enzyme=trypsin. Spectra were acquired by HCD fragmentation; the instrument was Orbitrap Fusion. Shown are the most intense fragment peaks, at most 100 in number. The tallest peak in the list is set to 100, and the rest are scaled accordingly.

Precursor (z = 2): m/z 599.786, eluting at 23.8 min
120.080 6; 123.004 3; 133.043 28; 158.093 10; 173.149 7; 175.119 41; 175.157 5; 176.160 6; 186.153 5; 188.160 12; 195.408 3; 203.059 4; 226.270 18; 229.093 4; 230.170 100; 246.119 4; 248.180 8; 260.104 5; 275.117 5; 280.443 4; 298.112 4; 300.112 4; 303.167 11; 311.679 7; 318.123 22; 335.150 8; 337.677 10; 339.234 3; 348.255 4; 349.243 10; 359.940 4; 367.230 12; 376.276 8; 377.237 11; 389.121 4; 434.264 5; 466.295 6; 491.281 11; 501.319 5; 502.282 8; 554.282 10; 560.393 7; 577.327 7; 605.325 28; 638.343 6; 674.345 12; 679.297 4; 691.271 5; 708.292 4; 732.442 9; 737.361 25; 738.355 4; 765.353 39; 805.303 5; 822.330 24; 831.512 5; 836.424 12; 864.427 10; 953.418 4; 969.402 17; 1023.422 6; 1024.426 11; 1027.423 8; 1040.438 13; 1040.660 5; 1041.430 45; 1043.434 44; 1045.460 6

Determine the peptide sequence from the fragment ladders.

The precursor ion (m/z 599.786, charge 2+) has a neutral mass of 1197.557 Da.

y series read C-terminus first; origin at water plus a proton (19.018):
y1 175.119: +156.101 = R
y2 335.150: +160.031 = C(+57.02)
y(n) 708.292: +373.142 = a stretch of undetermined residues
y(n) 822.330: +114.038 = a mass that would fit N, or G + G
How far from the last y ion to MH+? 376.23 = F with the terminal +229.16

b ions in order from the N-terminus, measured from a proton (1.007):
b1 377.237: +376.230 = F with the terminal +229.16
b2 434.264: +57.027 = G
b3 491.281: +57.017 = G
b4 605.325: +114.044 = N
b5 765.353: +160.028 = C(+57.02)
b6 864.427: +99.074 = V
Step from the last b ion to MH+ less water: 316.13 = tentatively C(+57.02) + R, order unknown

The assignment is [+229.1629]-FGGNC[+57.0215]VC[+57.0215]R, and calculation gives its mass as 1197.559 Da.

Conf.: 0.99
Fragment assignments:
ion	m/z
immonium F	120.080
immonium C(cam)	133.043
y1-NH3	158.093
y1	175.119
int. GGN	229.093
whole tag	230.170
y2-NH3	318.123
y2	335.150
a1	349.243
b1	377.237
int. GGNC[+57.0215]	389.121
b2	434.264
b3	491.281
a4	577.327
b4	605.325
y5-NH3	691.271
y5	708.292
a5	737.361
b5	765.353
y7-NH3	805.303
y7	822.330
a6	836.424
b6	864.427